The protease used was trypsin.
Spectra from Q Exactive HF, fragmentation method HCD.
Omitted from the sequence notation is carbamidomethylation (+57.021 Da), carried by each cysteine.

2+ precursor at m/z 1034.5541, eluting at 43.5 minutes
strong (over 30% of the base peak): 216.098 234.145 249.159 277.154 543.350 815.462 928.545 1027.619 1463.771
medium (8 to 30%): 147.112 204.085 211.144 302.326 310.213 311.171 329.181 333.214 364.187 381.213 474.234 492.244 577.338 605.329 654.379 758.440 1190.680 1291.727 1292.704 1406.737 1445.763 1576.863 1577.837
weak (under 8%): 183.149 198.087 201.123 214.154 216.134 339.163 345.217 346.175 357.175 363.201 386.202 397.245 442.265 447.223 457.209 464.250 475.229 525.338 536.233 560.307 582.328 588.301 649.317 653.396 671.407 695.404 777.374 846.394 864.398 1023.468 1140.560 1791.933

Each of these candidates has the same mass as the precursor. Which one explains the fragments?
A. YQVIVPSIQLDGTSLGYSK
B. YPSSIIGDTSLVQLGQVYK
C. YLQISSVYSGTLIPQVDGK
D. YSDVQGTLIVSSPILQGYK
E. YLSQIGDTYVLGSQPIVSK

E.

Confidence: 99%
Explained peaks:
147.112	y1
183.149	int(PI-CO)
198.087	int(SQ-H2O)
201.123	int(LS)
211.144	int(PI)
216.098	int(SQ)
216.134	y2-H2O
234.145	y2
249.159	a2
277.154	b2
310.213	int(PIV)
311.171	int(LSQ-H2O)
329.181	int(LSQ)
333.214	y3
346.175	b3-H2O
364.187	b3
386.202	int(SQIG)
397.245	int(PIVS)
442.265	int(LSQI)
464.250	a4
474.234	b4-H2O
492.244	b4
525.338	y5-H2O
543.350	y5
577.338	a5
588.301	b5-NH3
605.329	b5
653.396	y6-H2O
654.379	y6-NH3
671.407	y6
758.440	y7
777.374	b7
815.462	y8
928.545	y9
1023.468	b9-H2O
1027.619	y10
1140.560	b10
1190.680	y11
1291.727	y12
1406.737	y13
1445.763	y14-H2O
1463.771	y14
1576.863	y15
1791.933	y17